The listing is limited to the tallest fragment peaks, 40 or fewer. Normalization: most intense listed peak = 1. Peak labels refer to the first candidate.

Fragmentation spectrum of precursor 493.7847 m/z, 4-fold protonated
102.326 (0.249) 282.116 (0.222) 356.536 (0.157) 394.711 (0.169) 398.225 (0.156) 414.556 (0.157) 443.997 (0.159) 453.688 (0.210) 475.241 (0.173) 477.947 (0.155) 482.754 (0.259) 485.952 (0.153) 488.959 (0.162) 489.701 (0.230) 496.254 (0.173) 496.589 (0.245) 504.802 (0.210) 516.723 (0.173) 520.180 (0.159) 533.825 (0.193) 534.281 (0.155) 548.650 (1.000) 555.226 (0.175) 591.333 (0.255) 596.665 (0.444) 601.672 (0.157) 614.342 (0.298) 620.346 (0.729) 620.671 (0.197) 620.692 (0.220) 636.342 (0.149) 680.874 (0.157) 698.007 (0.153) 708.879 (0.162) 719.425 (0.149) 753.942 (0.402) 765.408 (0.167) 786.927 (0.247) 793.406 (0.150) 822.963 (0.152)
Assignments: 533.825 y9(2+) | 548.650 y15(3+) | 596.665 y17(3+) | 620.346 y18(3+) | 636.342 b7 | 753.942 y14(2+)
Proposed peptide: IAGSHAVNGVARIHSEILK
ID confidence: 90%
Calculated monoisotopic mass: 1971.1014 Da
Matched intensity: 31%
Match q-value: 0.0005

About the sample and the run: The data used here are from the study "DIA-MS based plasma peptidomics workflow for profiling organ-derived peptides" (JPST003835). Species sampled: Mus musculus. Sample details: material: muscle; extract: endogenous peptide extract. Digestion enzyme: none used. Acquisition was done on timsTOF HT.